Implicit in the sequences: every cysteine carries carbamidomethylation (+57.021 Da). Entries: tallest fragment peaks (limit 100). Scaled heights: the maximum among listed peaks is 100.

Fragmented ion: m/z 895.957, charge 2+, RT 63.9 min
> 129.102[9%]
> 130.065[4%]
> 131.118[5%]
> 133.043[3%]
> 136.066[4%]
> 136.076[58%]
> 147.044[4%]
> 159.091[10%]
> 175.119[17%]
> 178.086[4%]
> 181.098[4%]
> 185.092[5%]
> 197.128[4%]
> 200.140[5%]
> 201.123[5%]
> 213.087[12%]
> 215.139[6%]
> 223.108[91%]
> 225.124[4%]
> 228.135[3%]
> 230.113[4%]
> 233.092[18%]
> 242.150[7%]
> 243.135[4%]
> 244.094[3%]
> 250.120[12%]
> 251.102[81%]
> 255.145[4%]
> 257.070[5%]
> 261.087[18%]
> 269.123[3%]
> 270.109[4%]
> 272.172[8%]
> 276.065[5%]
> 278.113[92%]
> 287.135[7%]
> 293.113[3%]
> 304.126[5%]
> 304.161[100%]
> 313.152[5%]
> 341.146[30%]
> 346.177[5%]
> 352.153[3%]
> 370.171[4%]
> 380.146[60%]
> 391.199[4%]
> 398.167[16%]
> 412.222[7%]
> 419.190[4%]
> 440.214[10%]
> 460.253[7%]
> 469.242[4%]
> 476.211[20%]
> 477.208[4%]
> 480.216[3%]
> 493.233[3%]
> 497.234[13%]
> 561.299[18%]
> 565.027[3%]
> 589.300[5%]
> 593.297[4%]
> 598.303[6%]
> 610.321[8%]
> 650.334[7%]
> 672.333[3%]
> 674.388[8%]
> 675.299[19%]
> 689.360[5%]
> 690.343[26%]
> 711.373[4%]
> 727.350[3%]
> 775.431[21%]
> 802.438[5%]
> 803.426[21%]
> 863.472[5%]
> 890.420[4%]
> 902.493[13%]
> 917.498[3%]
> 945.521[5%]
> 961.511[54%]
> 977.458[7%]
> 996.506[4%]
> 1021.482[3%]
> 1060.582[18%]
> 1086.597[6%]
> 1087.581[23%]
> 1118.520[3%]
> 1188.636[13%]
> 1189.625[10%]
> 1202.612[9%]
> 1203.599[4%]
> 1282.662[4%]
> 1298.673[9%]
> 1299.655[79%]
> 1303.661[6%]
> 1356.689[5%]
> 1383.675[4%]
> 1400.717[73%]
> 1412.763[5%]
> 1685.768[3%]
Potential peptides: {"YNIPDQVWTITSTPR": "very strong, 99%"}
Calculated monoisotopic mass: 1789.8999 Da | Intensity explained: 35% | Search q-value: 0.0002 | Protein: MACPF domain-containing protein (RRG08_013291, A0AAE1AYF6)
What each peak is: 175.12 [y_1+]; 272.17 [y_2+]; 460.25 [y_4+]; 561.30 [y_5+]; 674.39 [y_6+]; 775.43 [y_7+]; 961.51 [y_8+]; 1060.58 [y_9+]; 1188.64 [y_10+]; 1303.66 [y_11+]; 1400.72 [y_12+]; 278.11 [b_2+]; 391.20 [b_3+]; 255.15 [y_2-NH3+]; 1383.68 [y_12-NH3+]; 261.09 [b_2-NH3+]; 250.12 [a_2+]; 341.15 [internal PDQ]; 440.21 [internal NIPD]; 136.08 [imm(Y)]; 159.09 [imm(W)]

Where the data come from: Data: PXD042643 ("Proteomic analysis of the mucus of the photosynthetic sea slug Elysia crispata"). Species of origin: Elysia crispata. Sample conditions: material: mucus; time: adult. The digest was prepared with trypsin. Instrument and fragmentation method: Q Exactive, HCD.